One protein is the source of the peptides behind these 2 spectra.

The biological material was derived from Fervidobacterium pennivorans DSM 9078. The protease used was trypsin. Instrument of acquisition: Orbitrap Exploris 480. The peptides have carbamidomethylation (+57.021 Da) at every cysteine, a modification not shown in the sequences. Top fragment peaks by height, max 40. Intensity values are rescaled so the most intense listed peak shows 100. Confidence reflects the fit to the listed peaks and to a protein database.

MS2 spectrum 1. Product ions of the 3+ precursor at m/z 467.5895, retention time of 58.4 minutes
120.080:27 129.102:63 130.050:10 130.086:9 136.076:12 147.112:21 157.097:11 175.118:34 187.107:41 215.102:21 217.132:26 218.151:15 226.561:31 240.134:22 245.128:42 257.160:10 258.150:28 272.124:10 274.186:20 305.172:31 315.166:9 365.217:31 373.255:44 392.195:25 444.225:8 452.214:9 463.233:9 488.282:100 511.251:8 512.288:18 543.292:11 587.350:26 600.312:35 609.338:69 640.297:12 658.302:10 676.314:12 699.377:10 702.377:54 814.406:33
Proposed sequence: KEWVGVDVDVVR - 99%
Fragment assignments: 175.118 (y1), 274.186 (y2), 373.255 (y3), 488.282 (y4), 587.350 (y5), 702.377 (y6), 444.225 (b3), 543.292 (b4), 600.312 (b5), 699.377 (b6), 814.406 (b7), 257.160 (y2-NH3), 240.134 (b2-H2O), 129.102 (internal VG-CO), 157.097 (internal VG), 187.107 (internal VD-CO), 215.102 (internal VD), 272.124 (internal GVD)

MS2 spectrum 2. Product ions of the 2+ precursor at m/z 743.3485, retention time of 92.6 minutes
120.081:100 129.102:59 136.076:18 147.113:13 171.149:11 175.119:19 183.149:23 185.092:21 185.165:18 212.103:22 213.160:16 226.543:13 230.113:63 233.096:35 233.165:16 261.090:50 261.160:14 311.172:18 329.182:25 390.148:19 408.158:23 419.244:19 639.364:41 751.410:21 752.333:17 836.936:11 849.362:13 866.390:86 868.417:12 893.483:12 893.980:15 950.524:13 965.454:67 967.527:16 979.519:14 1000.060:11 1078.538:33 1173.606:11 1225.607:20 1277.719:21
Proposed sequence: EMFLVNSMDLMR - 99%
Fragment assignments: 175.119 (y1), 419.244 (y3), 866.390 (y7), 965.454 (y8), 1078.538 (y9), 1225.607 (y10), 261.090 (b2), 408.158 (b3), 849.362 (y7-NH3), 390.148 (b3-H2O), 233.096 (a2), 185.165 (internal LV-CO), 213.160 (internal LV), 233.165 (internal FL-CO), 261.160 (internal FL), 120.081 (immonium F)

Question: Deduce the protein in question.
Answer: Periplasmic component of amino acid ABC-type transporter/signal transduction system (Ferpe_1931, H9UEN7).

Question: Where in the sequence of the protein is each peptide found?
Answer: EMFLVNSMDLMR (122-133), KEWVGVDVDVVR (280-291).

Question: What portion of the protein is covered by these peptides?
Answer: Coverage by residue: 24 of 488 (5%).